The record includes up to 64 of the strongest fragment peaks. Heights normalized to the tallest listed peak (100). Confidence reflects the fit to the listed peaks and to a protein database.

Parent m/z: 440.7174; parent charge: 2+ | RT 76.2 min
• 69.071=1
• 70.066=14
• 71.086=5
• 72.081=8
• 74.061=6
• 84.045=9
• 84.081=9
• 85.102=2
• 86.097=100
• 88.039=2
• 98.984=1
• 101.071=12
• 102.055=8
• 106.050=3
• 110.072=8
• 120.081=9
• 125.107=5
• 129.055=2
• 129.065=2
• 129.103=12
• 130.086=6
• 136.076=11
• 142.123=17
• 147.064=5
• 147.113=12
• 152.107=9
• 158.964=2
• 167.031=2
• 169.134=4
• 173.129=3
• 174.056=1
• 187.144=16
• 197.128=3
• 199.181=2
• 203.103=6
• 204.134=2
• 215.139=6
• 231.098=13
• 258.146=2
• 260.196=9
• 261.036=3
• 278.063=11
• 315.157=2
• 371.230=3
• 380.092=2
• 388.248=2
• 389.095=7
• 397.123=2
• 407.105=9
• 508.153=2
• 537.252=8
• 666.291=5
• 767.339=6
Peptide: LTEC(mmts)QLK, probability 99%
Molecular formula: C36H65N9O12S2
Share of listed intensity explained: 68%
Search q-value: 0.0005
Source protein: Double-stranded RNA-specific adenosine deaminase (ADAR, P55265)
Position in protein: 496-502
Species: Homo sapiens
Observed mass: 879.420 Da
Fragment assignments:
• 69.071=1 unknown
• 70.066=14 unknown
• 71.086=5 unknown
• 72.081=8 unknown
• 74.061=6 T immonium
• 84.045=9 E-H2O immonium
• 84.081=9 K-NH3 immonium
• 85.102=2 unknown
• 86.097=100 L/I immonium
• 88.039=2 unknown
• 98.984=1 unknown
• 101.071=12 Q immonium
• 102.055=8 E immonium
• 106.050=3 unknown
• 110.072=8 unknown
• 120.081=9 unknown
• 125.107=5 unknown
• 129.055=2 unknown
• 129.065=2 unknown
• 129.103=12 y1-H2O
• 130.086=6 y1-NH3
• 136.076=11 unknown
• 142.123=17 unknown
• 147.064=5 unknown
• 147.113=12 y1
• 152.107=9 unknown
• 158.964=2 unknown
• 167.031=2 unknown
• 169.134=4 unknown
• 173.129=3 unknown
• 174.056=1 unknown
• 187.144=16 a2
• 197.128=3 b2-H2O
• 199.181=2 unknown
• 203.103=6 internal TE-CO
• 204.134=2 unknown
• 215.139=6 b2
• 231.098=13 internal TE
• 258.146=2 unknown
• 260.196=9 y2
• 261.036=3 unknown
• 278.063=11 internal C(mmts)Q
• 315.157=2 unknown
• 371.230=3 y3-NH3
• 380.092=2 internal TEC(mmts)
• 388.248=2 y3
• 389.095=7 internal EC(mmts)Q-H2O
• 397.123=2 unknown
• 407.105=9 internal EC(mmts)Q
• 508.153=2 internal TEC(mmts)Q
• 537.252=8 y4
• 666.291=5 y5
• 767.339=6 y6

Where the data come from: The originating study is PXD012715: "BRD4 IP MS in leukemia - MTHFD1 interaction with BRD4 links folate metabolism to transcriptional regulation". Source species: Homo sapiens. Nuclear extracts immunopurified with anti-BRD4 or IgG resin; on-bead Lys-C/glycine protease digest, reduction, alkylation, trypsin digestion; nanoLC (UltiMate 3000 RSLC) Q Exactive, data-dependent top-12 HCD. Sample conditions: material: nuclear extract of leukemia cells; treatment: anti-BRD4 pull-down; extract: BRD4 immunopurification, on-bead digest. Enzyme used for proteolysis: trypsin. Recorded with HCD fragmentation (instrument: Q Exactive).